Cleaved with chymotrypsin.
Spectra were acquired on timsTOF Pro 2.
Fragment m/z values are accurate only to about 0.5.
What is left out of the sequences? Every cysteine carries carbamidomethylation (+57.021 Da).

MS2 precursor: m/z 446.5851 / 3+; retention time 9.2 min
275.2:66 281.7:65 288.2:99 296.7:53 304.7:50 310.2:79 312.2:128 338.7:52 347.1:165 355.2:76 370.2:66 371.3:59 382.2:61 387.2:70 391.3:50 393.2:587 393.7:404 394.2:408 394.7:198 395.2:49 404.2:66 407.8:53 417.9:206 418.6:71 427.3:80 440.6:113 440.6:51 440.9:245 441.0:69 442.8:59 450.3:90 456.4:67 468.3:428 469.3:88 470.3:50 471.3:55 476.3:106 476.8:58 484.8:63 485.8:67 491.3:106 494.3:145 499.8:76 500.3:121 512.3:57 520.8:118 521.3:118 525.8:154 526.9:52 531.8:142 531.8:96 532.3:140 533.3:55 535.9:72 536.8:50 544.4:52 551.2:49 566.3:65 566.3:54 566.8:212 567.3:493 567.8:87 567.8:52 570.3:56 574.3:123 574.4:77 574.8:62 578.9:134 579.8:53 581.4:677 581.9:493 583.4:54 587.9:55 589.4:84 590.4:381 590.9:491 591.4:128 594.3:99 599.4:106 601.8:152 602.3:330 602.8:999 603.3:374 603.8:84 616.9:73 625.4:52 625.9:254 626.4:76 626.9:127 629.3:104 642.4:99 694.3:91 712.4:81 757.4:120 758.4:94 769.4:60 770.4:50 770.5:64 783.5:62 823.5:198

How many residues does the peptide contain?
12 amino acid residues.

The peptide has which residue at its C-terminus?
Tyrosine [Y].

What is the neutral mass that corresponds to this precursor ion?
In daltons, 1336.733, from (m/z − 1.00728) × 3.

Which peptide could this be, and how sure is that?
SAEVKNKIASKY
Estimated confidence: 99%
Lower-ranked matches: none found

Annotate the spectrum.
* 581.4 = y5
* 468.3 = y4
* 590.4 = y10++
* 625.9 = y11++
* 440.9 = precursor-H2O+++
* 823.5 = y7
* 525.8 = y9++
* 578.9 = b11++
* 757.4 = b7
* 476.3 = y8++
* 629.3 = b6
* 288.2 = b3
* 450.3 = y4-H2O
* 469.3 = y4 isotope
* 310.2 = y2
* 387.2 = b4

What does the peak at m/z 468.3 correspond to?
At m/z 468.3 the ion is y4, which denotes the last 4 residues (ASKY), charge 1+.

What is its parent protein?
Calponin-3 (CNN3, Q15417), residues 13 to 24.

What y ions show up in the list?
y2, y4, y5, y7, y8, y9, y10 and y11.

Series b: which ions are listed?
b3, b4, b6, b7 and b11.